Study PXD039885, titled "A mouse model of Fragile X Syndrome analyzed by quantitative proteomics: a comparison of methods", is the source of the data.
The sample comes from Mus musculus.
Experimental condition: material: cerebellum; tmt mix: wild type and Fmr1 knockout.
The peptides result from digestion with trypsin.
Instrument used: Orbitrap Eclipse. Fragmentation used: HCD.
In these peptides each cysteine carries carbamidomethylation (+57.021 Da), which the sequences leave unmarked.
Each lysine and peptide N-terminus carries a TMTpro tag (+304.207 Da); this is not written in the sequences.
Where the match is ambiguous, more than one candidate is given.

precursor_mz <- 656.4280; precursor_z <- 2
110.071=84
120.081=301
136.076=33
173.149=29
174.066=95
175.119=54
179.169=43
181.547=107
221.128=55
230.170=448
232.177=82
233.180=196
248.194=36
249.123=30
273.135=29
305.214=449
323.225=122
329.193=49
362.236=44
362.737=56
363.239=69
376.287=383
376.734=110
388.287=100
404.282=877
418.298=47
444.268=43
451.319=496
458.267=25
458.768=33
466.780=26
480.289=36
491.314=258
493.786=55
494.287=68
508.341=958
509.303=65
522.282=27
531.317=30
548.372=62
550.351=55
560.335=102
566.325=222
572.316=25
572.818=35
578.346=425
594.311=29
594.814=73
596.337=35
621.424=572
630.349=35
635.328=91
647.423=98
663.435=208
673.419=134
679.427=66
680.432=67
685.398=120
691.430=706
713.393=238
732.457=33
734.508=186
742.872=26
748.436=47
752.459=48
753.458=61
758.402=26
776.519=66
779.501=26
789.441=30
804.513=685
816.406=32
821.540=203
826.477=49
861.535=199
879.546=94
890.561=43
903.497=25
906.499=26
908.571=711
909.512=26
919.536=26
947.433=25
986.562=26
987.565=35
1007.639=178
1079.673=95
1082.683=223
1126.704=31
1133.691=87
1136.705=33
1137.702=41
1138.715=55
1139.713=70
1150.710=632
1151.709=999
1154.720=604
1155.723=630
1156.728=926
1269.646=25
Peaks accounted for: y1 at 451.319, y2 at 508.341, y3 at 621.424, y4 at 734.508, y5 at 821.540, y6 at 908.571, b1 at 404.282, b2 at 491.314, b3 at 578.346, b4 at 691.430, b5 at 804.513, b6 at 861.535, y6-H2O at 890.561, b3-H2O at 560.335, b4-H2O at 673.419, a1 at 376.287, a3 at 550.351, a4 at 663.435, a5 at 776.519, parent-H2O²⁺ at 647.423, whole tag at 305.214
Putative peptide: VSSLLGK
Probability: 50%
Close rivals: VSSILGK (50%)
Precursor neutral mass: 1310.841 Da